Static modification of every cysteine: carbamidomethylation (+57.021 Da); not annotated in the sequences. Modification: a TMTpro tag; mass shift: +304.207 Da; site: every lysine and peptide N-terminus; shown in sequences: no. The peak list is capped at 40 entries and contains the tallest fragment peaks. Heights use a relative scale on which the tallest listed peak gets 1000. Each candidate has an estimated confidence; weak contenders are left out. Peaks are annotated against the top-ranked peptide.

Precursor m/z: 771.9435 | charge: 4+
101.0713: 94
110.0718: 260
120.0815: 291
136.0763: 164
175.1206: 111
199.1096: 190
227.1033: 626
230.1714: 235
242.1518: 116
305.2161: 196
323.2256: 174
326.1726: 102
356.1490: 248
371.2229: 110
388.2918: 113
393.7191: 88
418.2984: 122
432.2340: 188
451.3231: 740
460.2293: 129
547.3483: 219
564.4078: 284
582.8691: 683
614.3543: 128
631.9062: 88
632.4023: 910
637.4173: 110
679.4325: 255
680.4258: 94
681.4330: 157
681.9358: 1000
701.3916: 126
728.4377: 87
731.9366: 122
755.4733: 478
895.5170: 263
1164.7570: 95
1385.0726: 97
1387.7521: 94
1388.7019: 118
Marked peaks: 451.32 [y1], 564.41 [y2], 679.43 [y3], 895.52 [y5], 418.30 [b1], 547.35 [b4^2], 582.87 [b5^2], 632.40 [b6^2], 681.94 [b7^2], 755.47 [b8^2], 199.11 [int(PE-CO)], 227.10 [int(PE)], 326.17 [int(PEV)], 356.15 [int(PEE)], 120.08 [Imm-F], 305.22 [tag ion]
Proposed peptide: IKNEAVVFPEEPEVSEDLK (0.99)
PTMs: only the fixed ones; Mass error: +7.7 ppm; Explained intensity: 68%; Bonds covered: 10 of 18; Species: Mus musculus; Observed mass: 3083.745 Da; Order taken from the database: K2-E4, P9-V14, S15-E16

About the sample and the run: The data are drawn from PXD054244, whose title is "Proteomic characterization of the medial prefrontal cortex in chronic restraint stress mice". Organism: Mus musculus. Sample conditions: material: medial prefrontal cortex. The digesting enzyme was trypsin. These spectra were measured on Orbitrap Fusion Lumos.